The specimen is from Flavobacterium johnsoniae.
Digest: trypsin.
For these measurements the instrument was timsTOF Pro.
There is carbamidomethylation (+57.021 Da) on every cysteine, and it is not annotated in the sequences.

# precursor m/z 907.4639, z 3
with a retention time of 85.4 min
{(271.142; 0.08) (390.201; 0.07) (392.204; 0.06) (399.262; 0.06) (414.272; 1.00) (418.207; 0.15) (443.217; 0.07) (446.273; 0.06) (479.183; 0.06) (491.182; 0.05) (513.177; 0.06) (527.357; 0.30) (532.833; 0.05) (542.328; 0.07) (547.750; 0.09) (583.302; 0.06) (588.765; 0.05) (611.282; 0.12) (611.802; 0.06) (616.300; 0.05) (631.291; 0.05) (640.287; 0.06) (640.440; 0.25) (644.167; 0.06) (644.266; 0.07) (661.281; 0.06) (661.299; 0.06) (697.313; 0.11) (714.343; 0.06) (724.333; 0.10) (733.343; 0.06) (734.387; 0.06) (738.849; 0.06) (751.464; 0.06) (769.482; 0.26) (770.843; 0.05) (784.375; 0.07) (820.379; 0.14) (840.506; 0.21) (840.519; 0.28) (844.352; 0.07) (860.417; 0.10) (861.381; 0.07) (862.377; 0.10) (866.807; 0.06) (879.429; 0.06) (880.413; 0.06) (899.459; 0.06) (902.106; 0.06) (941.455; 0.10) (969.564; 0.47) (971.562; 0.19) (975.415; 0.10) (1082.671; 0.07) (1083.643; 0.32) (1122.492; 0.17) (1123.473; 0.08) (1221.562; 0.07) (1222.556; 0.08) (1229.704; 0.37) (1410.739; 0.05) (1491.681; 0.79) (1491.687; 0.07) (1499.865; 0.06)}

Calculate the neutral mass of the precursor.
Result 2719.370 Da; calc: (m/z − 1.00728) × 3.

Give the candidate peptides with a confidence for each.
LGNNDFAENFVGNVFIEAELLPGLK - 99%

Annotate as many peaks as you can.
y4+ at 414.272, y9+ at 969.564, y11+ at 1229.704, y5+ at 527.357, y8+ at 840.519, y7+ at 769.482, y6+ at 640.440, b10+ at 1122.492, internal NFVG at 418.207, b9+ at 975.415, internal VGN at 271.142, b11+ isotope at 1222.556, internal FIE at 390.201, b6-NH3+ at 644.266, b8-NH3+ at 844.352, b8+ at 861.381, b11+ at 1221.562, b14+ at 1491.687, internal IEAE at 443.217, b6+ at 661.299, y7-H2O+ at 751.464, y14+ at 1499.865